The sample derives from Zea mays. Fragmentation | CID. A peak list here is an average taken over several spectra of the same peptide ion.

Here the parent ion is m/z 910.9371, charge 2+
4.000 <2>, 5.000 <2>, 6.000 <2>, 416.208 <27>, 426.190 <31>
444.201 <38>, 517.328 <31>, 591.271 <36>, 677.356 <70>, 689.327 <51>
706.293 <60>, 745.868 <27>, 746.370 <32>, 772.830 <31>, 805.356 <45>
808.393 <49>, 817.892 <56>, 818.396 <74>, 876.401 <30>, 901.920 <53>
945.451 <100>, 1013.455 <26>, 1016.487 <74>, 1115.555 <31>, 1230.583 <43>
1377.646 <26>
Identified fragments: a5 = 416.208 | b5-18 = 426.190 | b5 = 444.201 | y5 = 517.328 | b6 = 591.271 | y6 = 677.356 | y12^2 = 689.327 | b7 = 706.293 | y13^2 = 745.868 | y13^2 13C = 746.370 | b8 = 805.356 | y7 = 808.393 | y15^2 = 817.892 | y15^2 13C = 818.396 | b9 = 876.401 | parent-18^2 = 901.920 | y8 = 945.451 | b10 = 1013.455 | y9 = 1016.487 | y10 = 1115.555 | y11 = 1230.583 | y12 = 1377.646
Plausible peptides:
  AN(deam)GSLFDVAHMC(cam)GLSLK (very high)
Mods: deamidation on N2 and carbamidomethylation on C12
Chemical formula: C78H125N21O25S2
Theoretical neutral mass: 1819.8597 Da
Intensity explained: 97%
Backbone bonds with an ion: 10 of 16
Residues the ladder does not order: A1-N2, G3-S4, G13-K17